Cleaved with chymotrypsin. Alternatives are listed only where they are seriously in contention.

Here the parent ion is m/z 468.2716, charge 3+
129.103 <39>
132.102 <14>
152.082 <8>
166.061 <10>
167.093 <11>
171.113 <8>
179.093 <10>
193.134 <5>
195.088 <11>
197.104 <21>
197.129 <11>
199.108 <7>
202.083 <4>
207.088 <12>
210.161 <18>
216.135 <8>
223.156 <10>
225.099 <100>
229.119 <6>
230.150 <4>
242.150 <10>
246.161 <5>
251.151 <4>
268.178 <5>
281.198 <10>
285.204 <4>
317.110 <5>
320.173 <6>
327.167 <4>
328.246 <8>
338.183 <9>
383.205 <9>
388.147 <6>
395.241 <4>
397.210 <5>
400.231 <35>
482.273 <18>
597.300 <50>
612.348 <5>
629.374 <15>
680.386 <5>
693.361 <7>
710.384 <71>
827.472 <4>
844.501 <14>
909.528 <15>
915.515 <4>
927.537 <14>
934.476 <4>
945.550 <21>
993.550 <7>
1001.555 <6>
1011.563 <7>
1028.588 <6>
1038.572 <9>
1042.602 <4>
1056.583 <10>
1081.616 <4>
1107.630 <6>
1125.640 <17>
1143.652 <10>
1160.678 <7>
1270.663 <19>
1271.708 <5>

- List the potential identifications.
  KRDTKSKTPTQL
Confidence in the match: confident

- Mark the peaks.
  y(1): 132.102
y(2)-H2O: 242.150
b(2)-NH3: 268.178
b(2): 285.204
int. PTQ: 327.167
b(3)-NH3: 383.205
b(3): 400.231
b(5)-NH3: 612.348
b(5): 629.374
b(7)-NH3: 827.472
b(7): 844.501
b(8)-H2O: 927.537
b(8): 945.550
b(9): 1042.602
b(10)-H2O: 1125.640
b(10): 1143.652
b(11): 1271.708